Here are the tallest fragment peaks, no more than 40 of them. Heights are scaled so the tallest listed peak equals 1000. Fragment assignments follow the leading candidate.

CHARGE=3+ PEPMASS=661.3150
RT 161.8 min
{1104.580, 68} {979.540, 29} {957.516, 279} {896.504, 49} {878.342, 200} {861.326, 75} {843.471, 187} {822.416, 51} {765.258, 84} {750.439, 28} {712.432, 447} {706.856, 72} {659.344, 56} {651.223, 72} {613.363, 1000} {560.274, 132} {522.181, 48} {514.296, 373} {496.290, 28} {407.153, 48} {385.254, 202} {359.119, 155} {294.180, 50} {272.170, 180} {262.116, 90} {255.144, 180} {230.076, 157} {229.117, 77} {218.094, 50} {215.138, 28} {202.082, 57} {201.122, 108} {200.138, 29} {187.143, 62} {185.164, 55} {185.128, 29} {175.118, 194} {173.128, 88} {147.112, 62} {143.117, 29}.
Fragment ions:
- y1, 175.118
- int(VE-CO), 201.122
- a2, 202.082
- int(VE), 229.117
- b2, 230.076
- y2-NH3, 255.144
- int(FN), 262.116
- y2, 272.170
- b3, 359.119
- y3, 385.254
- int(YEN), 407.153
- y4-H2O, 496.290
- y4, 514.296
- b4, 522.181
- y5, 613.363
- b5, 651.223
- y6, 712.432
- b6, 765.258
- y7, 843.471
- b7-NH3, 861.326
- b7, 878.342
- y8, 957.516
- y9, 1104.580
Matches:
1) NDEYENLFNMVVEIPR (confidence 99%)
PTMs: none; Elemental formula: C87H132N22O29S; Monoisotopic mass: 1980.9251 Da; Matched intensity: 83%; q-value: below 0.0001; Organism: Mus musculus; Measured neutral mass: 1980.923 Da; Stretches of unproven order: N1-D2

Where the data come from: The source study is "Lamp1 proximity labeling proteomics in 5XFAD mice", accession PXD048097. The sample was prepared from Mus musculus. Sample conditions: treatment: proximity labeling with Lamp1 bait. The enzyme used for digestion was trypsin. Which instrument and fragmentation? Q Exactive and HCD.